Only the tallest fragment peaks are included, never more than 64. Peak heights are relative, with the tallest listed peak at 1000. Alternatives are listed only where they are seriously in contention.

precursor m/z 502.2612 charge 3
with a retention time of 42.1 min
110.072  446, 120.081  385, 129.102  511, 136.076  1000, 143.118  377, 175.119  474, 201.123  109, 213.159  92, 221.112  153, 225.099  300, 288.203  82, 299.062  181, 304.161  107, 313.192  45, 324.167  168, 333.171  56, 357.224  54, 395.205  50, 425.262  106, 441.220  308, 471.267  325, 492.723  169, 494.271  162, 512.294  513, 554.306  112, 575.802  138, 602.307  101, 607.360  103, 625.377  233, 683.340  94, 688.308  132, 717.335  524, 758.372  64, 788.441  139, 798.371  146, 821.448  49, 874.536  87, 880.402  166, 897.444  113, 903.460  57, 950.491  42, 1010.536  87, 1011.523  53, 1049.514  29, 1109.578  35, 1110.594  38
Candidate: RTVNMDYLSHIR
Confidence in the match: secure, 99%
Alternatives: n/a
PTMs: none
Chemical formula: C64H105N21O19S
Theoretical neutral mass: 1503.7616 Da
Precursor mass error: +0.1 ppm
Explained intensity: 54%
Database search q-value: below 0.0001
Protein: Replication factor C subunit 1 (Rfc1, P35601)
Protein positions: 976-987
Organism: Mus musculus
Neutral mass: 1503.762 Da
Stretches of unproven order: R1-V3
Annotation:
110.072  446 H immonium, 120.081  385 none, 129.102  511 none, 136.076  1000 Y immonium, 143.118  377 none, 175.119  474 y_1+, 201.123  109 internal TV, 213.159  92 none, 221.112  153 none, 225.099  300 internal SH, 288.203  82 y_2+, 299.062  181 none, 304.161  107 none, 313.192  45 y_5++, 324.167  168 none, 333.171  56 none, 357.224  54 b_3+, 395.205  50 none, 425.262  106 y_3+, 441.220  308 none, 471.267  325 b_4+, 492.723  169 none, 494.271  162 none, 512.294  513 y_4+, 554.306  112 none, 575.802  138 none, 602.307  101 b_5+, 607.360  103 none, 625.377  233 y_5+, 683.340  94 none, 688.308  132 none, 717.335  524 b_6+, 758.372  64 none, 788.441  139 y_6+, 798.371  146 none, 821.448  49 none, 874.536  87 none, 880.402  166 b_7+, 897.444  113 none, 903.460  57 y_7+, 950.491  42 none, 1010.536  87 none, 1011.523  53 none, 1049.514  29 none, 1109.578  35 none, 1110.594  38 none

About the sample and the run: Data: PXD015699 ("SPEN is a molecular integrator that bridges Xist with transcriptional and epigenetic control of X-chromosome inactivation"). Source organism: Mus musculus. Sample conditions: material: nuclear extract; extract: GFP-trap immunoprecipitate. The sample was digested using trypsin. Spectra were recorded on Q Exactive HF-X using HCD fragmentation.